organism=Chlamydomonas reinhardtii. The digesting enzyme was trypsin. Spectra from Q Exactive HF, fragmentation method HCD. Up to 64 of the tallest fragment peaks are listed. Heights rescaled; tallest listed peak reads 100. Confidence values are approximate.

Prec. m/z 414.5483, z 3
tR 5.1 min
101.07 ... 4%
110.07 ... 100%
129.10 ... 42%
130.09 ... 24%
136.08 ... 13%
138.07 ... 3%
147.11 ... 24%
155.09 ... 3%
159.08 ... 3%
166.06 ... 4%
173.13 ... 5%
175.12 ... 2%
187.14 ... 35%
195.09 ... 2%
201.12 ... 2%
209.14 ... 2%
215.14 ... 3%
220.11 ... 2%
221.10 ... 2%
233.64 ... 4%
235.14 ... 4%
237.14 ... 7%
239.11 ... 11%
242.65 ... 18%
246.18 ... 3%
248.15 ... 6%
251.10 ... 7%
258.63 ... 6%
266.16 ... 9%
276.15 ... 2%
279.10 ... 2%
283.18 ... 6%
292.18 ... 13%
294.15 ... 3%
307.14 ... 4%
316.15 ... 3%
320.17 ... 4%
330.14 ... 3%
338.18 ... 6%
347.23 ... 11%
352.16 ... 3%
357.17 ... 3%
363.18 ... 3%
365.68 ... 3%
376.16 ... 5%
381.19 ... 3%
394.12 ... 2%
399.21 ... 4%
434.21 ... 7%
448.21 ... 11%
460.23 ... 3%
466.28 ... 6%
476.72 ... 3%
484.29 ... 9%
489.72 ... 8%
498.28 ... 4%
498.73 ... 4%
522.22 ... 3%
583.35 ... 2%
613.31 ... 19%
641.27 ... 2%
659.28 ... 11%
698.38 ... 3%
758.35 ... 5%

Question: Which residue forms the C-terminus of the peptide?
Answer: That is lysine (K).

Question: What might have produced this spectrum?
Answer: HKDYDVHTVK
Assignment confidence: high, 99%

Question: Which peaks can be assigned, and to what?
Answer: 147.11 y1 +K | 246.18 y2 +V | 347.23 y3 +T | 484.29 y4 +H | 242.65 y4++ | 583.35 y5 +V | 292.18 y5++ | 698.38 y6 +D | 266.16 b2 +HK | 381.19 b3 +D | 659.28 b5 +YD | 330.14 b5++ | 758.35 b6 +V | 448.21 b7++ +H | 498.73 b8++ +T | 129.10 y1-H2O | 130.09 y1-NH3 | 466.28 y4-H2O | 233.64 y4-H2O++ | 283.18 y5-H2O++ | 248.15 b2-H2O | 363.18 b3-H2O | 641.27 b5-H2O | 489.72 b8-H2O++ | 173.13 internal-TV-CO | 201.12 internal-TV | 209.14 internal-VH-CO | 221.10 internal-HT-H2O | 237.14 internal-VH | 239.11 internal-HT | 251.10 internal-DY-CO | 279.10 internal-DY | 320.17 internal-VHT-H2O | 338.18 internal-VHT | 352.16 internal-DVH | 394.12 internal-DYD | 522.22 internal-KDYD | 110.07 imm(H) | 136.08 imm(Y)